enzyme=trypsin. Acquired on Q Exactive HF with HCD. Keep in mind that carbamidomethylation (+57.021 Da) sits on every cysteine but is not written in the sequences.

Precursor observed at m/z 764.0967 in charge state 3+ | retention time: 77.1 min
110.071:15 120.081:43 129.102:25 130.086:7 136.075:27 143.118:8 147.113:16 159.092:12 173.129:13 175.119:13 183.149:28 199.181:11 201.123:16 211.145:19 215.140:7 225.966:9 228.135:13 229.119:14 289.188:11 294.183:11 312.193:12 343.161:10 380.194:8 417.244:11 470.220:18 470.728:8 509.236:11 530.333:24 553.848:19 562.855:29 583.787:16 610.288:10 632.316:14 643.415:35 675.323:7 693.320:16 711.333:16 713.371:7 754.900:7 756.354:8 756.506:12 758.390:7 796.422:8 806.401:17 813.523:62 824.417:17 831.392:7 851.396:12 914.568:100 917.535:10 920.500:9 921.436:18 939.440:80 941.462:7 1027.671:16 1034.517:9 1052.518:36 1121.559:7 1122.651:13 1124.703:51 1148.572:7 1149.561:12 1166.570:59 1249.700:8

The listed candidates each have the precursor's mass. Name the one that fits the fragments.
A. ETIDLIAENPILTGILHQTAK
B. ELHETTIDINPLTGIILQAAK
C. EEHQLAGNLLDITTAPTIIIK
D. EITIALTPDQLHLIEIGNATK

B, that is, ELHETTIDINPLTGIILQAAK.

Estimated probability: 99%
Assignments:
mz,ion
914.568,y9
939.440,b8
813.523,y8
1166.570,b10
1124.703,y11
1052.518,b9
643.415,y6
562.855,y11^2
183.149,int(PL-CO)
129.102,y1-H2O
530.333,y5
553.848,y11-H2O^2
211.145,int(PL)
470.220,b8^2
921.436,b8-H2O
806.401,b7-H2O
824.417,b7
201.123,y2-NH3
147.113,y1
583.787,b10^2
693.320,b6-H2O
711.333,b6
110.071,Imm-H
632.316,b11^2
229.119,int(ID)
228.135,int(IN)
756.506,y7
312.193,int(PLT)
289.188,y3
294.183,int(PLT-H2O)
509.236,b4
417.244,y4
610.288,b5
343.161,int(DIN)
1034.517,b9-H2O
796.422,a7
380.194,b3
130.086,y1-NH3
1148.572,b10-H2O
215.140,a2